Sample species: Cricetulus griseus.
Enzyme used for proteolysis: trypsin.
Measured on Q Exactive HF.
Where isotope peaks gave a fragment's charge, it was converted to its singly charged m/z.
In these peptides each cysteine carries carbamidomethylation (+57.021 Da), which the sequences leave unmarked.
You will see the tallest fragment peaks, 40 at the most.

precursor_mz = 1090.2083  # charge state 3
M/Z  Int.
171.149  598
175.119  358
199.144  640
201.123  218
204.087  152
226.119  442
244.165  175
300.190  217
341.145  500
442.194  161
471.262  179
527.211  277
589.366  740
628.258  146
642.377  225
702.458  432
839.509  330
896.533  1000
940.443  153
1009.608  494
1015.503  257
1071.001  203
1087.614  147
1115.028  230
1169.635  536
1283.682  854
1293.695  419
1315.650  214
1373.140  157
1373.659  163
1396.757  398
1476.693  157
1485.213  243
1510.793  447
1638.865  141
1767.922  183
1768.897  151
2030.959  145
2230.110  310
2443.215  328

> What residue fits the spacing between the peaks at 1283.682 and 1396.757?
That is a gap of 113.075, so it matches leucine or isoleucine (L/I) (residue mass 113.084).

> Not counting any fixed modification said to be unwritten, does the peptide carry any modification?
Negative.

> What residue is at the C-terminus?
Arginine [R].

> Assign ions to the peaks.
171.15: a2; 175.12: y1; 199.14: b2; 201.12: internal VT; 226.12: internal PQ; 300.19: b3; 341.15: internal PQD; 442.19: internal TPQD; 527.21: internal PQDGE; 589.37: y5; 628.26: internal PQDGET; 702.46: y6; 839.51: y7; 896.53: y8; 1009.61: y9; 1015.50: y17^2; 1071.00: y18-17^2; 1115.03: y19^2; 1169.64: y10; 1283.68: y11; 1396.76: y12; 1476.69: y26-17^2; 1485.21: y26^2; 1510.79: y13; 1638.87: y14; 1767.92: y15; 2443.22: y21

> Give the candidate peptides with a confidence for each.
VVTPQDGETLAQMMEQNLNCLGHLSTIIR (prob. 99%)

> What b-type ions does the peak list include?
b2 and b3.

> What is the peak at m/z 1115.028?
m/z 1115.028 is y19^2: the last 19 residues (AQMMEQNLNCLGHLSTIIR), charge 2+.

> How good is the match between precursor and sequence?
m/z (calc) = 1090.2089; error = -0.6 ppm.